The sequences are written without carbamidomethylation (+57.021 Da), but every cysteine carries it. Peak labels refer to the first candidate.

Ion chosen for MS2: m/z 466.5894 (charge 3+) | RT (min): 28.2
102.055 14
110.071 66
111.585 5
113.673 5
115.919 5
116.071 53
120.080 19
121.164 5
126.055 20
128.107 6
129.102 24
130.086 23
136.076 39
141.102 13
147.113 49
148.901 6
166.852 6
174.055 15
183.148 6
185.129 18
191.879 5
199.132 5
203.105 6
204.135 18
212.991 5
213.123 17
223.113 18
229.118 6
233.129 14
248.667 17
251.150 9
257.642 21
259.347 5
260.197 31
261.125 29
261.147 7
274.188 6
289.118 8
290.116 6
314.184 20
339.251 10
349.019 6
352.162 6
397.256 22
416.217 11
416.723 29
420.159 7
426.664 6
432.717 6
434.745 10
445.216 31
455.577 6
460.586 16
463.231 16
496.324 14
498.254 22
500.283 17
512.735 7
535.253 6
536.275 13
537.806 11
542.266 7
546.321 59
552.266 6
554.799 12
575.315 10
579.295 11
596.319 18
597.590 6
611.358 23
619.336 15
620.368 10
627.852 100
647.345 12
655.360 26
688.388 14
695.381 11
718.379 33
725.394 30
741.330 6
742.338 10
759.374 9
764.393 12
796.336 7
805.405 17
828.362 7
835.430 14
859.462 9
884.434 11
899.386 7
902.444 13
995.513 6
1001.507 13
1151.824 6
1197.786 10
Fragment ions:
m/z 147.113: y1
m/z 260.197: y2
m/z 397.256: y3
m/z 199.132: y3^2
m/z 496.324: y4
m/z 248.667: y4^2
m/z 611.358: y5
m/z 725.394: y6
m/z 546.321: y9^2
m/z 627.852: y10^2
m/z 463.231: b3
m/z 902.444: b7
m/z 1001.507: b8
m/z 129.102: y1-H2O
m/z 130.086: y1-NH3
m/z 537.806: y9-NH3^2
m/z 619.336: y10-NH3^2
m/z 289.118: b2-H2O
m/z 445.216: b3-H2O
m/z 223.113: b3-H2O^2
m/z 655.360: b5-H2O
m/z 884.434: b7-H2O
m/z 116.071: a1
m/z 460.586: prec-H2O^3
m/z 251.150: internal HI
m/z 352.162: internal DVH
m/z 110.071: imm H
m/z 136.076: imm Y
Rank 1: (ac)-TYRPLNDVHIK
Probability: 99%
Mods: acetylation on the N-terminus
Theoretical neutral mass: 1396.7463 Da
Mass error: +0.1 ppm
Share of listed intensity explained: 50%
Cleavages seen: 9 of 10
Protein: Peptidyl-prolyl cis-trans isomerase-like 3 (PPIL3, Q9H2H8)
Protein positions: 140-150
Protein's organism: Homo sapiens
Residues the ladder does not order: P4-L5

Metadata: Sample source (organism): Homo sapiens. The proteins were cleaved with trypsin. Fragmentation by HCD.